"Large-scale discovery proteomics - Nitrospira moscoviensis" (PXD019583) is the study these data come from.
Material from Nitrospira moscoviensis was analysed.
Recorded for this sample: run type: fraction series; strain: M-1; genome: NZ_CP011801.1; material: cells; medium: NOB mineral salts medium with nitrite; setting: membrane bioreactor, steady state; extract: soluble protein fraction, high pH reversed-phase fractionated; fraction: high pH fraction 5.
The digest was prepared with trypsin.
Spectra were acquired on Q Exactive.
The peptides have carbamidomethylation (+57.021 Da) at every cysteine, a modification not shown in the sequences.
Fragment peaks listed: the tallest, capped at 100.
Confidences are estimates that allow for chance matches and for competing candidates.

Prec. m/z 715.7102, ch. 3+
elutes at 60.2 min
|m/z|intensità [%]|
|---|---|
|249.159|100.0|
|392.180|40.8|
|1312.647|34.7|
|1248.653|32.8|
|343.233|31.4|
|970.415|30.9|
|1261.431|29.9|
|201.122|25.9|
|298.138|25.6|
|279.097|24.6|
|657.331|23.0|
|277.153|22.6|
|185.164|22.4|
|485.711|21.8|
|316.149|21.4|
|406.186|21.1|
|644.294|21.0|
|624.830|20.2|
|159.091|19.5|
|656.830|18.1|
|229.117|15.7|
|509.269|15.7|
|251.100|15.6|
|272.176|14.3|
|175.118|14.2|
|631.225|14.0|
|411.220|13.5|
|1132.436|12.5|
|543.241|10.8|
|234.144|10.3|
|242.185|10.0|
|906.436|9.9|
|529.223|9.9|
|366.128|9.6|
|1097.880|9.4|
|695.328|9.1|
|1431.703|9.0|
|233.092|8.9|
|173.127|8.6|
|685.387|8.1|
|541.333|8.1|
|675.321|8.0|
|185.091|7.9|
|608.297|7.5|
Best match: YLDLSIKPPSAQM(ox)AAAEPVK
ID confidence: 90%
Formula: C96H157N23O30S; Theoretical neutral mass: 2144.1187 Da; Precursor mass error: -4.6 ppm; Bond coverage: 6 of 19; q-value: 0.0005; Species: Nitrospira moscoviensis
Identified fragments:
249.16 a2
277.15 b2
298.14 internal-AEP
316.15 internal-DLS
343.23 y3
392.18 b3
608.30 y12^2+
624.83 y13-64^2+
656.83 y13^2+
657.33 y13^2+ M+1
685.39 y7
1248.65 y13-64
1312.65 y13